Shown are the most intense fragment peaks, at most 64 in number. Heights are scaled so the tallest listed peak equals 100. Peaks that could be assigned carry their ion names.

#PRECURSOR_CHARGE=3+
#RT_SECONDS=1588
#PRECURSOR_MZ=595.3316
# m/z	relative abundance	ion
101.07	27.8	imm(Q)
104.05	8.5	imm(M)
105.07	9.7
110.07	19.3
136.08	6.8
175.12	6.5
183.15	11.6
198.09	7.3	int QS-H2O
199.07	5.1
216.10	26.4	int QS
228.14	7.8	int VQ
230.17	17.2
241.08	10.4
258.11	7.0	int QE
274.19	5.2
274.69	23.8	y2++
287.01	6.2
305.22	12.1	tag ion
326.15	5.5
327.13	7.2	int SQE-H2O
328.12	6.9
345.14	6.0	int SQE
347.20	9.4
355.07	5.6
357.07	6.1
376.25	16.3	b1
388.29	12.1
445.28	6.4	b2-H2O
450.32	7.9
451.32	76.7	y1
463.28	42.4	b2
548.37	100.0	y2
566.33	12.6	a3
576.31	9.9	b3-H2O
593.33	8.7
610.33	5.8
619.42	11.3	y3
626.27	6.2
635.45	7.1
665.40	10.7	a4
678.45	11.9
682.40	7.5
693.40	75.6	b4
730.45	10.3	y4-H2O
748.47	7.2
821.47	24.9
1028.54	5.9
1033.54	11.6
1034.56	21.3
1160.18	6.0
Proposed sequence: (+304.21)-ASMVQSQEAPK(+304.21), probability 90%
Modifications: a TMTpro tag on the N-terminus and a TMTpro tag on K11 | Elemental formula: C64[13C]14H132N16[15N]4O24S | Intensity explained: 65% | Backbone bonds with an ion: 6 of 10 | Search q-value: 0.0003 | Neutral mass: 1782.973 Da | Stretches of unproven order: M3-V4, Q5-E8

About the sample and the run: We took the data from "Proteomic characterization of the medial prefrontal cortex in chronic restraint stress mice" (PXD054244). The sample under study is from Mus musculus. Proteins were cut into peptides with trypsin. The peptides were measured on Orbitrap Fusion Lumos.